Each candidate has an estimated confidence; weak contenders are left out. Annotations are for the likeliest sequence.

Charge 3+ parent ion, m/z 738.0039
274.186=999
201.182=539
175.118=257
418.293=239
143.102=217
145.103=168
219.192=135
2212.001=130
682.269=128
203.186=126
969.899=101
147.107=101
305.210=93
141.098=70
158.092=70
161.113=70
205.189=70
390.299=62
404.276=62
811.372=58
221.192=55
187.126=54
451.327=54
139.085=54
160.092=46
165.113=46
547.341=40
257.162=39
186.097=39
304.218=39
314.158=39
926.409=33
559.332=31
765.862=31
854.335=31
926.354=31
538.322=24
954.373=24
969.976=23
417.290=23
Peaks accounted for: 175.12 is y1 | 274.19 is y2 | 682.27 is y6 | 418.29 is b1 | 547.34 is b2 | 811.37 is b4 | 765.86 is b8^2 | 969.90 is b12^2 | 158.09 is y1-NH3 | 257.16 is y2-NH3 | 390.30 is a1 | 2212.00 is precursor | 305.21 is tag ion
Matches:
- [iTRAQ8plex]-IEC[Methylthio]DDK[iTRAQ8plex]GDGSC[Methylthio]DVR (prob. 0.90)
Chemical formula: C73[13C]14H146N24[15N]2O32S4
Calculated monoisotopic mass: 2210.9890 Da
Explained intensity: 50%
Cleavages seen: 6 of 13
Residues whose order the peaks leave open: C3-D4, D5-D8, G9-D12

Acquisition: Sample organism: Homo sapiens. Conditions of this sample: strain: Calu-3; material: cells. Proteolytic enzyme: trypsin. Spectra were acquired on TripleTOF 5600.